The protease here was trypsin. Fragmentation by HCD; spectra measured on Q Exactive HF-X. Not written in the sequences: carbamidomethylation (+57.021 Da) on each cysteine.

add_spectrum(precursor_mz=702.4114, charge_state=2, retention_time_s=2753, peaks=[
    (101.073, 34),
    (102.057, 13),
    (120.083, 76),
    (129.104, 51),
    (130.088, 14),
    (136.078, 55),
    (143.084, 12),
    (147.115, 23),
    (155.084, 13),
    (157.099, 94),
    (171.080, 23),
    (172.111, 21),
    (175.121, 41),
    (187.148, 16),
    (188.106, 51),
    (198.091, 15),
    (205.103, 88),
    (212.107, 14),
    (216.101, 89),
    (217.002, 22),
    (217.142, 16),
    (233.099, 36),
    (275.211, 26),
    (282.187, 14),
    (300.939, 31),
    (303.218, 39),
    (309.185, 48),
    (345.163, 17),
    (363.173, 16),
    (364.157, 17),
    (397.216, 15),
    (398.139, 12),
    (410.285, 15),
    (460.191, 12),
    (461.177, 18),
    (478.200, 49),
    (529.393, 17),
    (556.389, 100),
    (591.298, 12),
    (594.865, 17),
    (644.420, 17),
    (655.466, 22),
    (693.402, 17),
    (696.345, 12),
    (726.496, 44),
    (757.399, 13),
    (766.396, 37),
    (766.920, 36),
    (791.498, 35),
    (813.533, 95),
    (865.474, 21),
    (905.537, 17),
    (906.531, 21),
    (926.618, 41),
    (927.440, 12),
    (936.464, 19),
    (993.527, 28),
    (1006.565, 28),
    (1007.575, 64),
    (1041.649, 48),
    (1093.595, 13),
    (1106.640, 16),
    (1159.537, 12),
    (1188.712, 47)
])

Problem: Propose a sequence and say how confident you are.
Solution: NTFDLSAVPAIKK
Certainty: firm
Close rivals: none close

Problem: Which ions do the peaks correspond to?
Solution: 120.083 immonium F | 129.104 y1-H2O | 130.088 y1-NH3 | 147.115 y1 | 188.106 a2 | 198.091 b2-H2O | 216.101 b2 | 275.211 y2 | 282.187 internal-PAI | 345.163 b3-H2O | 363.173 b3 | 364.157 internal-TFD | 410.285 internal-PAIK | 460.191 b4-H2O | 461.177 b4-NH3 | 478.200 b4 | 556.389 y5 | 594.865 y11^2+ | 655.466 y6 | 693.402 parent-H2O^2+ | 726.496 y7 | 813.533 y8 | 926.618 y9 | 1041.649 y10 | 1188.712 y11